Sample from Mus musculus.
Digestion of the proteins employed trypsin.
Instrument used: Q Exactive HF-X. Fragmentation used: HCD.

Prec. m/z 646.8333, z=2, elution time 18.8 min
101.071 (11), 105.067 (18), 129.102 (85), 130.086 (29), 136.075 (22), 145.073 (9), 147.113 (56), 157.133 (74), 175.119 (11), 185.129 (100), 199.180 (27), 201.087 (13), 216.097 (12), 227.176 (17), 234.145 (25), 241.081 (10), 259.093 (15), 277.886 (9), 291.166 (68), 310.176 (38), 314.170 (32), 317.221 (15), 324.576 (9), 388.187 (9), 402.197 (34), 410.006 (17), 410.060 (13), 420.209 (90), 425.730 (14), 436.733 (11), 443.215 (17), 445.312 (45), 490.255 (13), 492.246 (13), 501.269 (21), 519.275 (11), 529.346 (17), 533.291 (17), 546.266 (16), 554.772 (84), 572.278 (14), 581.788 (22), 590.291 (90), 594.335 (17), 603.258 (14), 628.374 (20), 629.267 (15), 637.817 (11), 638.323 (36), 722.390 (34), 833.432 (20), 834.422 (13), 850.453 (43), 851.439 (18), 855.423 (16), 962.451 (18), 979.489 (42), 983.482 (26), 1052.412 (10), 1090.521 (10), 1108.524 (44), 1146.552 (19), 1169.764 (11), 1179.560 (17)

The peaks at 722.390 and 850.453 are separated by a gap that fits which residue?
Gap 128.063: glutamine (Q), residue mass 128.059.

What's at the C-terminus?
Lysine, K.

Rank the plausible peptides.
* LAEEQQRQYK [almost certain, 99%]

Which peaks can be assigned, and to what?
101.071 (Q immonium), 129.102 (y1-18), 130.086 (y1-17), 136.075 (Y immonium), 147.113 (y1), 157.133 (a2), 185.129 (b2), 201.087 (int(AE)), 241.081 (int(EE-18)), 259.093 (int(EE)), 310.176 (y2), 314.170 (b3), 425.730 (y6^2), 443.215 (b4), 490.255 (y7^2), 492.246 (b8^2), 546.266 (y8-17^2), 554.772 (y8^2), 581.788 (y9-17^2), 590.291 (y9^2), 594.335 (y4), 637.817 (prec-18^2), 638.323 (prec-17^2), 722.390 (y5), 833.432 (y6-17), 850.453 (y6), 855.423 (b7), 962.451 (y7-17), 979.489 (y7), 983.482 (b8), 1090.521 (y8-18), 1108.524 (y8), 1146.552 (b9), 1179.560 (y9)

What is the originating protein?
Nucleolar transcription factor 1 (Ubtf, P25976), residues 618 to 627.

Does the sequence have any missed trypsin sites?
Total missed: 1 (after R7).

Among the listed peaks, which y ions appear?
y1, y2, y4, y5, y6, y7, y8 and y9.